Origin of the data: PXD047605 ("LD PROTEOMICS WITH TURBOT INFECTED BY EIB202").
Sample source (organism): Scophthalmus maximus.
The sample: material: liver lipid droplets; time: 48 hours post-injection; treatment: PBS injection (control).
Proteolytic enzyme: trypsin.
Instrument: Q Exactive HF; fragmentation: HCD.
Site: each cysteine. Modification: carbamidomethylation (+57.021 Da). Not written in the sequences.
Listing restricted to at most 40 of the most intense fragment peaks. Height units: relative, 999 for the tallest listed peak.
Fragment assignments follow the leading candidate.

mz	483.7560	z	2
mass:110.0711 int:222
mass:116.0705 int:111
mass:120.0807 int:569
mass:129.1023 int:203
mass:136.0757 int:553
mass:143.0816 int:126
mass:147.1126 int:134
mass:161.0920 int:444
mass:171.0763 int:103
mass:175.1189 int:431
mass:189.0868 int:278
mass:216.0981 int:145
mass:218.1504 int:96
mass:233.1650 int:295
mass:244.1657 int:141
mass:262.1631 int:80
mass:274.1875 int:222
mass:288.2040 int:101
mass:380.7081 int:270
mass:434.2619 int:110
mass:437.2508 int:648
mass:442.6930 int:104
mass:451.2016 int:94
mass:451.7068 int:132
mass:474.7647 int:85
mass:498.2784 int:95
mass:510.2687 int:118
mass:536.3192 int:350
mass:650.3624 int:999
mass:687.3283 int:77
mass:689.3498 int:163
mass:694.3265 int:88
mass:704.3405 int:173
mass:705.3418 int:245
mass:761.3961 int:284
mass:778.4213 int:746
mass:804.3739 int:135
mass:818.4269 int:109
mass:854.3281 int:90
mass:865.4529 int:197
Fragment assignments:
m/z 650.3624: y5
m/z 778.4213: y6
m/z 437.2508: y3
m/z 136.0757: immonium Y
m/z 161.0920: a2
m/z 175.1189: y1
m/z 536.3192: y4
m/z 761.3961: y6-NH3
m/z 189.0868: b2
m/z 274.1875: y2
m/z 865.4529: y7
m/z 216.0981: int SQ
m/z 171.0763: b2-H2O
Best candidate: TSQNVYVR (firm, 99%)
Molecular formula: C41H67N13O14; Explained intensity: 56%; Backbone bonds with an ion: 7 of 7; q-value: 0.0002; Species: Scophthalmus maximus; Residues the ladder does not order: none